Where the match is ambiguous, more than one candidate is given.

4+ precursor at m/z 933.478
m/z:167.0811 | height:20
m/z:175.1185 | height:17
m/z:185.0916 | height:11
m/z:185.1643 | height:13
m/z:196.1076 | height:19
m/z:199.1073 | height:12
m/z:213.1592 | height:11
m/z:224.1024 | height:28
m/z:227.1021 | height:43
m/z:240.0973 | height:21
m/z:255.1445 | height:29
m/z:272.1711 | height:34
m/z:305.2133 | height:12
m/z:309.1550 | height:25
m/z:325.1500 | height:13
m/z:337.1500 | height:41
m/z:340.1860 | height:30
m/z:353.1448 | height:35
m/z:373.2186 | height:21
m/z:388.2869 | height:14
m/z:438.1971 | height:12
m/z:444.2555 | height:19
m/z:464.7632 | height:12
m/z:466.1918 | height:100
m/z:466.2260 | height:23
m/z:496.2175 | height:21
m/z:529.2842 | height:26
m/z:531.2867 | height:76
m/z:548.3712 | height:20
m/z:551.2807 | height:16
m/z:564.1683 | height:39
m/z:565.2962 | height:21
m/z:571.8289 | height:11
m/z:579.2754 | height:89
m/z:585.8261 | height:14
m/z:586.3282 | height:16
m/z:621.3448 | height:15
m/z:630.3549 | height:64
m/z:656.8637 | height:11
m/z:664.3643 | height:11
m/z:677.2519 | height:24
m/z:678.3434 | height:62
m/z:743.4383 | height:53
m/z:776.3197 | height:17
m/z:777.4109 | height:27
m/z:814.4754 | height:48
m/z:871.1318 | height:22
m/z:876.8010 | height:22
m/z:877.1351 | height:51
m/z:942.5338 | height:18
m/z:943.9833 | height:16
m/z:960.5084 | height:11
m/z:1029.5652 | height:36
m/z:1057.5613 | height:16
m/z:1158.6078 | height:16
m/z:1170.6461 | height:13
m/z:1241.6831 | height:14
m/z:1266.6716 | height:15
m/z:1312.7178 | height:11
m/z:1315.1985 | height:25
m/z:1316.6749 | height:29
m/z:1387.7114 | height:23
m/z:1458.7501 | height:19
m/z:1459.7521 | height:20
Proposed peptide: (+42.01)-AGS(+79.97)PELVVLDPPWDK(+304.21)ELAAGTESQALVSATPR (0.99)
Modified residues: acetylation on the N-terminus, phosphorylation on S3 and a TMTpro tag on K15 | Formula: C156[13C]7H262N39[15N]2O56P | Explained intensity: 71% | Bonds covered: 18 of 31 | Species: Homo sapiens | Measured neutral mass: 3729.883 Da
What each peak is: {"175.1185": "y1", "185.1643": "internal LV-CO", "199.1073": "internal TP", "213.1592": "internal LV", "227.1021": "internal PE", "240.0973": "b3-H3PO4", "255.1445": "y2-NH3", "272.1711": "y2", "305.2133": "tag ion", "337.1500": "b4-H3PO4", "340.1860": "internal PEL", "373.2186": "y3", "444.2555": "y4", "466.1918": "b5-H3PO4", "496.2175": "internal DPPW", "531.2867": "y5", "564.1683": "b5", "579.2754": "b6-H3PO4", "630.3549": "y6", "677.2519": "b6", "678.3434": "b7-H3PO4", "743.4383": "y7", "776.3197": "b7", "777.4109": "b8-H3PO4", "814.4754": "y8", "876.8010": "y22 3+", "877.1351": "y22 3+ isotope", "942.5338": "y9", "960.5084": "internal PWDK(+304.21)E", "1029.5652": "y10", "1057.5613": "internal PPWDK(+304.21)E", "1158.6078": "y11", "1316.6749": "y13", "1387.7114": "y14", "1458.7501": "y15", "1459.7521": "y15 isotope"}

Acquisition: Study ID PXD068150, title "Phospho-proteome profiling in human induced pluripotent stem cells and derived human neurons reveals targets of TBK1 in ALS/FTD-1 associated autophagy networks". Sample species: Homo sapiens. The study identifies TBK1 phosphorylation targets linked to ALS/FTD by comparing isogenic induced pluripotent stem cell lines with different TBK1 genotypes, both as proliferating stem cells and as induced excitatory neurons. Samples were multiplexed with TMTpro 18-plex labels and analysed by phosphoproteomics normalised to protein abundance. Sample details: method: TMTpro 18-plex, Orbitrap HCD MS2. The proteins were cleaved with trypsin. Fragmentation technique: HCD.